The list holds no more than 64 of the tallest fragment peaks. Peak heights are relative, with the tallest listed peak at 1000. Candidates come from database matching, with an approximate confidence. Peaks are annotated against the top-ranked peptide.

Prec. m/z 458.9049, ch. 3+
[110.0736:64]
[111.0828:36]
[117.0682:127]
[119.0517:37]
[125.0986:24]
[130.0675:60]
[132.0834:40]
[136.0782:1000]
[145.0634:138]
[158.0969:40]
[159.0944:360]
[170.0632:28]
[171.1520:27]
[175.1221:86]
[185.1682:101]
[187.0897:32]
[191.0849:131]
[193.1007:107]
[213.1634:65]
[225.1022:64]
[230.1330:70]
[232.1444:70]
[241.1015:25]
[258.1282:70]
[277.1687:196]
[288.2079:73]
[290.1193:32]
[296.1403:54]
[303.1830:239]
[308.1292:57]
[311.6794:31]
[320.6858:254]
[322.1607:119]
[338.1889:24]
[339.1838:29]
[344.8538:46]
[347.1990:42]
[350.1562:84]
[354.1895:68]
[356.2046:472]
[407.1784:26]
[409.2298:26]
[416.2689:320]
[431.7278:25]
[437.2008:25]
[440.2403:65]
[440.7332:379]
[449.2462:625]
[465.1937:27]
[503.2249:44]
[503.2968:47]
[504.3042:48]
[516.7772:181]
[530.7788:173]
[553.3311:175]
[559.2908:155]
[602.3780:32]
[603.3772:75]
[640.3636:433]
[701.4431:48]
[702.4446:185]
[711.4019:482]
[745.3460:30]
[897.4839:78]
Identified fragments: y1 175.1221, y2 232.1444, y3 303.1830, y4 416.2689, y5 553.3311, y5(2+) 277.1687, y6 640.3636, y6(2+) 320.6858, y7 711.4019, y7(2+) 356.2046, y8 897.4839, y8(2+) 449.2462, y9(2+) 530.7788, y9(3+) 354.1895, y10(2+) 559.2908, y1-17 158.0969, y6-18(2+) 311.6794, y7-18(2+) 347.1990, y8-18(2+) 440.2403, y8-17(2+) 440.7332, internal SG-28 117.0682, internal SG 145.0634, internal SH 225.1022, internal WA-28 230.1330, internal WA 258.1282, internal SGY-18 290.1193, internal ASH 296.1403, internal SGY 308.1292, internal YW-28 322.1607, internal SHL 338.1889, internal YW 350.1562, internal GYW 407.1784, internal ASHL 409.2298, imm H 110.0736, imm Y 136.0782, imm W 159.0944
Possible peptides:
  (ac)-KSGYWASHLAGR (0.85)
  K(ac)SGYWASHLAGR (0.10)
Modifications: acetylation on the N-terminus
Chemical formula: C62H91N19O17
Bonds covered: 10 of 11
Measured neutral mass: 1373.693 Da
Residues whose order the peaks leave open: K1-S2

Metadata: The sample was sourced from Homo sapiens. The technique used to fragment the peptides was HCD.